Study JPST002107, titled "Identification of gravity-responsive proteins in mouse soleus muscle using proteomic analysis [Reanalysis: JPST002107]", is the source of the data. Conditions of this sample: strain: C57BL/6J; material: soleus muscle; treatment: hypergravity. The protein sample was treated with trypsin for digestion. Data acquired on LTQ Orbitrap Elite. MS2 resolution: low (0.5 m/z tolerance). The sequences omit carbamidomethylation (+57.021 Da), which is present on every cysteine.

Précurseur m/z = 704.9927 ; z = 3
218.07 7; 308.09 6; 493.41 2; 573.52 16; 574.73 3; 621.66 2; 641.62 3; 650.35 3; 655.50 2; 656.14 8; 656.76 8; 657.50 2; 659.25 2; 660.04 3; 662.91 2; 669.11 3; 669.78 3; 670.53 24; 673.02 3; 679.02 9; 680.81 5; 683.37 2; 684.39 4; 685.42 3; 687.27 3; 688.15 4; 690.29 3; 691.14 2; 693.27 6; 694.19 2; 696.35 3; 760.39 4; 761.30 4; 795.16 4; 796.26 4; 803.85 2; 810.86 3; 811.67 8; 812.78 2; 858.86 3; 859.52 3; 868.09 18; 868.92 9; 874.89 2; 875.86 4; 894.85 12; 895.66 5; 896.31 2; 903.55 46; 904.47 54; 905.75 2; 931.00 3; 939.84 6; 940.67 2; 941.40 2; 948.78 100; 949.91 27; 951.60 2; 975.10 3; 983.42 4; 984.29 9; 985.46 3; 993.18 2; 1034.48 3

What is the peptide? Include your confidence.
FCANTCVDCRKPISADAK
Est. probability: 0.99
Lower-ranked matches: none in contention

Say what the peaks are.
218.07: y2 +AK
573.52: y10++
760.39: y13++ +CVD
810.86: y14++ +T
868.09: y15++ +N
903.55: y16++ +A
983.42: y17++ +C
308.09: b2 +FC
948.78: b16++
984.29: b17++ +A
683.37: y7-H2O
684.39: y7-NH3
894.85: y16-H2O++ or y16-NH3++

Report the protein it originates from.
Four and a half LIM domains protein 1 (Fhl1, P97447), residues 35 to 52.

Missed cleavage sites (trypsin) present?
Missed cleavage count: 1; located after R10.